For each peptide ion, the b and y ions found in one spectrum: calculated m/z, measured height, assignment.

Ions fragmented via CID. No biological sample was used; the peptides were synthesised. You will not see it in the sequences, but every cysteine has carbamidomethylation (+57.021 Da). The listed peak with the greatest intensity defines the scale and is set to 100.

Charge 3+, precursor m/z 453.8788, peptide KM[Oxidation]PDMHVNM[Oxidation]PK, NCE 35
147.113=2.0 y1
244.166=3.0 y2
276.138=4.0 b2
371.189=14.0 y6^2
373.190=1.0 b3
378.662=13.0 b6^2
391.201=2.0 y3
428.196=8.0 b7^2
436.710=100.0 y7^2
485.218=3.0 b8^2
488.217=40.0 b4
494.223=3.0 y8^2
505.244=13.0 y4
542.749=29.0 y9^2
558.735=11.0 b9^2
604.312=20.0 y5
607.262=12.0 b10^2
616.267=27.0 y10^2
619.258=4.0 b5
741.371=3.0 y6
756.317=1.0 b6

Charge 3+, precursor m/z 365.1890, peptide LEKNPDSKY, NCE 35
182.081=5.0 y1
243.134=19.0 b2
305.148=38.0 y5^2
349.179=16.0 b6^2
371.229=1.0 b3
392.695=1.0 b7^2
397.208=17.0 y3
426.217=79.0 y7^2
456.743=8.0 b8^2
485.272=12.0 b4
490.738=100.0 y8^2
512.235=3.0 y4
609.288=5.0 y5
723.331=4.0 y6

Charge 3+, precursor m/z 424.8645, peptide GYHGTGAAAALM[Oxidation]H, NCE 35
156.077=4.5 y1
208.602=3.4 y3^2
244.120=13.6 y4^2
279.639=33.0 y5^2
303.112=12.5 y2
315.157=18.2 y6^2
322.643=4.5 b7^2
350.676=3.4 y7^2
358.151=35.2 b3
393.680=86.4 b9^2
415.172=9.1 b4
416.196=100.0 y3
458.221=3.4 y10^2
485.741=13.6 b11^2
487.233=65.9 y4
516.220=3.4 b5
558.270=31.8 y5
559.258=52.3 b12^2
573.242=2.3 b6
629.308=5.7 y6
644.279=13.6 b7
715.316=25.0 b8
786.353=13.6 b9
857.390=2.3 b10